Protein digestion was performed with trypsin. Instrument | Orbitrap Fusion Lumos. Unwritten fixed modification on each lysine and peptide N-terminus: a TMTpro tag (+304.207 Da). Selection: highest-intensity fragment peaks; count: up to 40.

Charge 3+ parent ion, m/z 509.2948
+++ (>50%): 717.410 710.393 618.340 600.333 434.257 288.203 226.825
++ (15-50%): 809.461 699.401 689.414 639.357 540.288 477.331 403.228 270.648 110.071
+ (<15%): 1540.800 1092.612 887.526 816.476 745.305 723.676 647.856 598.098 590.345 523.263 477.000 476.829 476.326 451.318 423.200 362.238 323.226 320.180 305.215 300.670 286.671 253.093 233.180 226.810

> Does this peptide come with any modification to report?
Nope.

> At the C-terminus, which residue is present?
It is arginine (R).

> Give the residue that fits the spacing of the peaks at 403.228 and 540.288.
The difference is 137.060, which corresponds to histidine (H), residue mass 137.059.

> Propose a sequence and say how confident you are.
  EPSVVAVHDLR | 0.99

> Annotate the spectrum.
110.071,immonium H
253.093,internal HD
270.648,y(4) 2+
288.203,y(2)
305.215,tag ion
320.180,y(5) 2+
403.228,y(3)
423.200,internal AVHD
434.257,b(1)
523.263,y(4)-NH3
540.288,y(4)
590.345,a(3)
600.333,b(3)-H2O
618.340,b(3)
639.357,y(5)
689.414,a(4)
699.401,b(4)-H2O
710.393,y(6)
717.410,b(4)
809.461,y(7)
816.476,b(5)
1092.612,y(10)

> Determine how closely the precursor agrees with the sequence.
A theoretical m/z of 509.2934 puts the error at +2.7 ppm.

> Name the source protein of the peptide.
Membrane protein necessary for nodulation/competitiveness (nfeD, Q6MKS8), residues 205 to 215.

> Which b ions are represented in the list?
b1, b3, b4 and b5.

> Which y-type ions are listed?
y2, y3, y4, y5, y6, y7 and y10.